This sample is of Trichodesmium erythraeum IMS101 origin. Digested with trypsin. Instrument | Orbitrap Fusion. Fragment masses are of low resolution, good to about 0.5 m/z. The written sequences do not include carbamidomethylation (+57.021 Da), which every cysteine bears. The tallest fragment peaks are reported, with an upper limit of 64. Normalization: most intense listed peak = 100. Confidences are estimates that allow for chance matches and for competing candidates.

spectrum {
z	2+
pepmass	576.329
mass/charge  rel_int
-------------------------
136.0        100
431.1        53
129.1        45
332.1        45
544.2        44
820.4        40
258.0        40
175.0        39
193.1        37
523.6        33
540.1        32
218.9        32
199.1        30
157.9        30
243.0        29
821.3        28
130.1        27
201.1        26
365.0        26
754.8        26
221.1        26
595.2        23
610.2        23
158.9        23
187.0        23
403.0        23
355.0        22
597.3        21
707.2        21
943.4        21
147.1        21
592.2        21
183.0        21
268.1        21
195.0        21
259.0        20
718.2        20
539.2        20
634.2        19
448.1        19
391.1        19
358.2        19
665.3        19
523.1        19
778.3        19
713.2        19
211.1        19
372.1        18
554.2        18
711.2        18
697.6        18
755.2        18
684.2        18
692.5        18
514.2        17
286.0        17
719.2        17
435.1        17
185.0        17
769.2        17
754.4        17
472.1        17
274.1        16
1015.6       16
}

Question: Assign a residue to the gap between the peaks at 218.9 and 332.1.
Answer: The match is leucine or isoleucine (L/I): gap 113.2, residue mass 113.1.

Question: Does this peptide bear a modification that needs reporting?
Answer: Modified: yes (oxidation on M1).

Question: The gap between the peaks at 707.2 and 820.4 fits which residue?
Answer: Peak-to-peak difference 113.2; matches leucine or isoleucine (L/I), residue mass 113.1.

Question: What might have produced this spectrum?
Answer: M(ox)ALLYLLGGGK, confident, 99%

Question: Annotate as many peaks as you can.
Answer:
immonium Y 136.0
y1 147.1
y2-NH3 187.0
b2 218.9
y3-H2O 243.0
b3 332.1
y5 431.1
y6 544.2
y7 707.2
y8 820.4